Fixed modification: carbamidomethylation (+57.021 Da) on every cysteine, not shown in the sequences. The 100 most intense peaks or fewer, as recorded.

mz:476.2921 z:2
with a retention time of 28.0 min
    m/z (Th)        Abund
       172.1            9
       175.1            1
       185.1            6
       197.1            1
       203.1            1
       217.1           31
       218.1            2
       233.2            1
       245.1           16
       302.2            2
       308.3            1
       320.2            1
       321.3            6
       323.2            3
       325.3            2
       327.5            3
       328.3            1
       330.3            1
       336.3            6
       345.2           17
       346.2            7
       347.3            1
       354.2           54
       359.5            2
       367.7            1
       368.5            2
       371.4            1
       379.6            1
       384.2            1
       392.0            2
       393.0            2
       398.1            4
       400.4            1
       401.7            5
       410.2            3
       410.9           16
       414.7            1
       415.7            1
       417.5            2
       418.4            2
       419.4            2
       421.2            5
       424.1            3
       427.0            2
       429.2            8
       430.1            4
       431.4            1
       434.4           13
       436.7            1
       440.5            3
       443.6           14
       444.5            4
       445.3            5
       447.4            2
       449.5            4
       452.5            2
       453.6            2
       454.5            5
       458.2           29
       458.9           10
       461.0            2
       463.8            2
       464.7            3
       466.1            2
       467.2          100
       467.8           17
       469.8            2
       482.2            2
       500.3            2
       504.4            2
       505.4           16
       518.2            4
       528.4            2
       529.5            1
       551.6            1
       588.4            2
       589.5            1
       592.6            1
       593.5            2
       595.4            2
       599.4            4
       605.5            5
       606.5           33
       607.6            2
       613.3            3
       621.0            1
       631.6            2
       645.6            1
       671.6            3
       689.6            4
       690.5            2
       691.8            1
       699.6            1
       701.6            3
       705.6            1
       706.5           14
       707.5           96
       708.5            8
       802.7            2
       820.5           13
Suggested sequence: MLTTAIK(+8.01)R(+10.01)
P(correct): 99%
Matched intensity: 64%
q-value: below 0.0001
Protein match: Small ribosomal subunit protein bS18 (rpsR, A6QE49)
Measured neutral mass: 950.570 Da
Order taken from the database: none
Peak assignments:
ion	m/z
y1	185.1
y2	321.3
y3	434.4
y4	505.4
y5	606.5
y6	707.5
y6^2	354.2
y7	820.5
y7^2	410.9
b2	245.1
b3	346.2
b5	518.2
y5-H2O	588.4
y6-H2O	689.6
y6-H2O^2	345.2
b4-H2O	429.2
b6-H2O	613.3
a2	217.1
precursor-H2O^2	467.2
y5 13C	607.6
y6 13C	708.5

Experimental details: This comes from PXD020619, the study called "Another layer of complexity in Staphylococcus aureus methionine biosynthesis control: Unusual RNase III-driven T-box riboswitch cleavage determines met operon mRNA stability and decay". Species sampled: Staphylococcus aureus subsp. aureus str. Newman. The digesting enzyme was trypsin. The experiment used CID for fragmentation. Expect fragment mass errors of up to 0.5 m/z.